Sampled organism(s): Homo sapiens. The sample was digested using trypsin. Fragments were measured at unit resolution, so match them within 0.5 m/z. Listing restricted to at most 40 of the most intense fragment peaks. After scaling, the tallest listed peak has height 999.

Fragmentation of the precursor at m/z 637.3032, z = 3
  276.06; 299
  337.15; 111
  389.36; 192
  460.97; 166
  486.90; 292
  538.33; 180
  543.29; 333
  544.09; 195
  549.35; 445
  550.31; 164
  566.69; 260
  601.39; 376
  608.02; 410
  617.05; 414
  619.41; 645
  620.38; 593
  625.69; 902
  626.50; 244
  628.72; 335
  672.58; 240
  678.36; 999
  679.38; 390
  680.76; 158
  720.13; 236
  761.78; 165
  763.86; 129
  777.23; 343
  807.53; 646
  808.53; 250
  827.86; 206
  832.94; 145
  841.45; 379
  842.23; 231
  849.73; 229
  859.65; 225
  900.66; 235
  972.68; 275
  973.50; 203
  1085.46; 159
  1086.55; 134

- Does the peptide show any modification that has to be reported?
  Yes. Mods: carbamidomethylation on C12.

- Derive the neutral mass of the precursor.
  Neutral mass = 3 × (m/z − 1.00728) = 1908.888 Da.

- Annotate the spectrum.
  276.06 y2 | 389.36 y3 | 549.35 y4 | 678.36 y5 | 807.53 y6 | 460.97 y7(2+) | 720.13 y11(2+) | 777.23 y12(2+) | 841.45 y13(2+) | 619.41 b5 | 617.05 b10(2+) | 761.78 b12(2+) | 601.39 b5-H2O | 486.90 b8-H2O(2+) | 543.29 b9-H2O(2+) | 608.02 b10-H2O(2+) | 672.58 b11-H2O(2+) | 859.65 b14-H2O(2+) | 550.31 y4 iso1 | 679.38 y5 iso1 | 808.53 y6 iso1

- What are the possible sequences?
  1. EVENFEKNLEEC(cam)ITR	confident